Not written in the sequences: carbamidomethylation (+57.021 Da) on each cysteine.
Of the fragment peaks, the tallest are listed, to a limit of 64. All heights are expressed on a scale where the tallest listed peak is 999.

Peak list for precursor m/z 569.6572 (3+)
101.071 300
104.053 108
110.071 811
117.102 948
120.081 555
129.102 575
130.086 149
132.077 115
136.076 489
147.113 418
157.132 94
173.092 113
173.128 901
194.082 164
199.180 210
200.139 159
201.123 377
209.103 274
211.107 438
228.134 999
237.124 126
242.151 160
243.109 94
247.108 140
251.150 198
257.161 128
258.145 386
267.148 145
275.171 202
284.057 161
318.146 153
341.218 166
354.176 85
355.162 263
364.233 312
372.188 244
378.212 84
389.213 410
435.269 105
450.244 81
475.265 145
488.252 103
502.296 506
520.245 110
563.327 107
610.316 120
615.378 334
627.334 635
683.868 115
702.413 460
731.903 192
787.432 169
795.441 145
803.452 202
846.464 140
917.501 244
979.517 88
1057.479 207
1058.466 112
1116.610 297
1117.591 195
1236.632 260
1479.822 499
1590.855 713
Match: VQLLHAQNTSLLNQK
Conf.: almost certain
Modified residues: none
Formula: C74H127N23O23
Calculated monoisotopic mass: 1705.9475 Da
Error: +1.3 ppm
From protein: Slow myosin heavy chain 1 isoform X1 (smyhc1, A0ACD6B7H9)
Location: 1715-1729
Order taken from the database: V1-Q2, A6-Q7
Annotated peaks: 228.134 b(2); 173.128 int. SL-CO; 110.071 imm. H; 1590.855 y(14)-NH3; 627.334 y(11)++; 129.102 y(1)-H2O; 502.296 y(4); 1479.822 y(13); 702.413 y(6); 211.107 b(2)-NH3; 147.113 y(1); 389.213 y(3); 258.145 y(2)-NH3; 201.123 int. SL; 615.378 y(5); 364.233 int. LLH; 101.071 imm. Q; 1116.610 y(10); 209.103 int. HA; 1236.632 y(11)-NH3; 372.188 y(3)-NH3; 917.501 y(8); 803.452 y(7); 275.171 y(2); 251.150 int. LH; 731.903 y(13)-NH3++; 341.218 b(3); 242.151 int. QL; 200.139 a(2); 130.086 y(1)-NH3; 795.441 y(14)-H2O++; 257.161 y(2)-H2O; 683.868 y(12)++; 435.269 int. LLHA; 243.109 int. QN; 450.244 y(8)-H2O++

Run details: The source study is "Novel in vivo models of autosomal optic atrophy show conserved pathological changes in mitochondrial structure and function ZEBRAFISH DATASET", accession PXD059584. The analysed material came from Danio rerio. Sample conditions: material: larval heads. Digest: trypsin. The mass spectrometer was Q Exactive. Fragments with a clear isotope pattern were recalculated as singly charged ions.